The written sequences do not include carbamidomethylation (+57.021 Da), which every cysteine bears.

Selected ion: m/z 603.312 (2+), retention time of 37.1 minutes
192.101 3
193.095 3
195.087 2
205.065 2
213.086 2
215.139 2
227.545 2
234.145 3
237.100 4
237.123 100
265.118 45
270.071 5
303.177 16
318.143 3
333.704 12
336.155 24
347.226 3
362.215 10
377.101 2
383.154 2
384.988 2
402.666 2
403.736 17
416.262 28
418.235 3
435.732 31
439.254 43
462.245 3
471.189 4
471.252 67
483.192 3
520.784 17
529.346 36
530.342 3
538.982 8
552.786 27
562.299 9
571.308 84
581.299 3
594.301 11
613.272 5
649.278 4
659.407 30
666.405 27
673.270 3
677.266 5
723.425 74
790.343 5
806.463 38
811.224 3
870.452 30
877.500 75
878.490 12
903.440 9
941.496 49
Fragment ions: y2 +QR (303.18) | y3 +I (416.26) | y4 +L (529.35) | y5 +H (666.41) | y5(2+) (333.70) | y6 +G (723.43) | y6(2+) (362.22) | y7 +M(ox) (870.45) | y7(2+) (435.73) | y8 +A (941.50) | y8(2+) (471.25) | y9(2+) +Y (552.79) | b2 +TY (265.12) | b3 +A (336.16) | b4 +M(ox) (483.19) | b6 +GH (677.27) | b7 +L (790.34) | b8 +I (903.44) | y7-64 (806.46) | y7-64(2+) (403.74) | y8-64 (877.50) | y8-64(2+) (439.25) | y9-64(2+) (520.78) | b3-18 (318.14) | b6-64 (613.27) | a2 (237.12) | a6 (649.28) | p-64(2+) (571.31) | p-18(2+) (594.30) | int. GH (195.09) | int. M(ox)G (205.07)
Peptide call: TYAM(ox)GHLIQR 99%
Mods: oxidation on M4; Monoisotopic mass: 1204.6023 Da; Cleavages seen: 8 of 9; Protein: Tumor necrosis factor ligand superfamily member 13B (TNFSF13B, Q9Y275); Protein positions: 205-214; Protein's organism: Homo sapiens

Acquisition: The sample derives from Homo sapiens. Conditions of this sample: material: exosomes (extracellular vesicles) from AML blasts; clinical group: acute myeloid leukemia; method: LC-MS/MS, Q Exactive. Proteolysis was carried out with trypsin. Fragmentation: HCD.